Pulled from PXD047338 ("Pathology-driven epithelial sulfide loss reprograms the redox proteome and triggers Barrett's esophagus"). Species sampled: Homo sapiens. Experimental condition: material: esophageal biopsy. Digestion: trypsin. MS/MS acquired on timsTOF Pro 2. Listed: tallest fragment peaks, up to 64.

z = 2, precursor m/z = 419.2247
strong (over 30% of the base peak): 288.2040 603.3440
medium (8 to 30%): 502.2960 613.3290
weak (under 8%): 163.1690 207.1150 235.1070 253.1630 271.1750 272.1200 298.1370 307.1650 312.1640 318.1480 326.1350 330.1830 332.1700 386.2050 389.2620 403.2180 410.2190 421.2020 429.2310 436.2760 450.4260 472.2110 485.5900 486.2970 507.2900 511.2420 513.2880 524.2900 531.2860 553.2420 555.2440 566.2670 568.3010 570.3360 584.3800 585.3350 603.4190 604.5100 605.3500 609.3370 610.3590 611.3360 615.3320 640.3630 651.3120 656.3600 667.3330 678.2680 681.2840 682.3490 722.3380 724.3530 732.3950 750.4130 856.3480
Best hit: SFTVDIR
Confidence: high
Chemical formula: C37H60N10O12; Theoretical neutral mass: 836.4392 Da; Precursor error: -5.2 ppm; Intensity explained: 61%; Cleavages seen: 4 of 6; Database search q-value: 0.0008; Protein's organism: Homo sapiens; Precursor neutral mass: 836.435 Da
Fragment ions: 288.2040 (y2); 502.2960 (y4); 603.3440 (y5); 750.4130 (y6); 235.1070 (b2); 271.1750 (y2-NH3); 386.2050 (y3-NH3); 585.3350 (y5-H2O); 732.3950 (y6-H2O); 207.1150 (a2); 410.2190 (p-H2O^2+); 429.2310 (int. TVDI)